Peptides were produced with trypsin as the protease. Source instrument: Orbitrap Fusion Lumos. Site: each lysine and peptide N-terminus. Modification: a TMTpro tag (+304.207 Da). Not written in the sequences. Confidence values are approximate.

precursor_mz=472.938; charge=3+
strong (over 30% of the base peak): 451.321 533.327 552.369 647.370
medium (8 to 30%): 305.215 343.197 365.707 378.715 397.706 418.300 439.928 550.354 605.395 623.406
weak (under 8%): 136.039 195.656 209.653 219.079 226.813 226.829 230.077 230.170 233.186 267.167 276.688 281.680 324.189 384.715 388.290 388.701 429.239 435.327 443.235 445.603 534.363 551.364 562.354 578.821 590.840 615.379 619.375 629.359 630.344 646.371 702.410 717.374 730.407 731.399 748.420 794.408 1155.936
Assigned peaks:
mz,ion
451.321,y1
552.369,y2
276.688,y2^2
623.406,y3
418.300,b1
533.327,b2
647.370,b3
794.408,b4
534.363,y2-18
605.395,y3-18
629.359,b3-18
630.344,b3-17
730.407,b4-64
619.375,a3
219.079,int(M[+15.9949]A)
230.077,int(DN)
305.215,tag ion
Call: LDNM[+15.9949]ATK
ID confidence: confident
Not ruled out: -
Molecular formula: C48[13C]14H107N11[15N]4O19S; Calculated monoisotopic mass: 1415.7939 Da; Order taken from the database: none